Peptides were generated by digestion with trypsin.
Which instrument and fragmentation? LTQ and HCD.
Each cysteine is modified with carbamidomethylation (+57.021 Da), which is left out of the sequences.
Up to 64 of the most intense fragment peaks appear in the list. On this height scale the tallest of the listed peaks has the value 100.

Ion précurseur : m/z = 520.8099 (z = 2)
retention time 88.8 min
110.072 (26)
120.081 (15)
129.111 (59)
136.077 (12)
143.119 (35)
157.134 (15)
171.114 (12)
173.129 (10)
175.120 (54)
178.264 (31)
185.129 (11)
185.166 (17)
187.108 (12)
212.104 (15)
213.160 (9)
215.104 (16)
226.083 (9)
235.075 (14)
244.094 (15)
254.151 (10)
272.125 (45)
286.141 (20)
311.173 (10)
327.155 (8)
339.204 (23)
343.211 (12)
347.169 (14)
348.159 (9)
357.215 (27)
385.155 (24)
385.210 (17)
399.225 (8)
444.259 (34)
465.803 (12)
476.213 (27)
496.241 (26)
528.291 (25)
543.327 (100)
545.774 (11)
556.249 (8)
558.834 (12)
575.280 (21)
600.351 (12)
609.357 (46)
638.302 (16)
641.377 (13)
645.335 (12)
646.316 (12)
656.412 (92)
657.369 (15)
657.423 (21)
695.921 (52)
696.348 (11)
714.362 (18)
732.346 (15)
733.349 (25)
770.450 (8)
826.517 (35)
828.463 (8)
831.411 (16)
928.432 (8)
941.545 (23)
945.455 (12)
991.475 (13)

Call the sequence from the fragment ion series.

The neutral mass is 1039.605 Da for the 2+ precursor at m/z 520.8099.

The y ions, taken from the C-terminus, build up from water plus a proton (19.018):
y1 175.120: +156.102 = R
y3 343.211: +168.091 = possibly A + P
y4 444.259: +101.048 = T
y5 543.327: +99.068 = V
y6 656.412: +113.085 = L/I
y8 826.517: +170.105 = possibly A + V, or G + L/I
y9 941.545: +115.028 = D
Spacing between the final y ion and MH+: 99.07 = V

b series from the N-terminal end, starting value H+ (1.007):
b2 215.104: +214.097 = possibly D + V
b3 272.125: +57.021 = G
b4 385.210: +113.085 = L/I

These steps get as far as VDGLLVT[gap 168.091]R, leaving the gaps open. L = Leu or Ile.

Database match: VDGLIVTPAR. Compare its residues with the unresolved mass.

168.091 = PA (calculated 168.090)
Total: 1039.603 Da calculated, 1039.605 Da from the precursor.

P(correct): 99%
Peak assignments: 175.120 = y1; 187.108 = a2; 215.104 = b2; 272.125 = b3; 286.141 = internal DGL; 343.211 = y3; 357.215 = a4; 385.210 = b4; 399.225 = internal DGLI; 444.259 = y4; 543.327 = y5; 656.412 = y6; 826.517 = y8; 941.545 = y9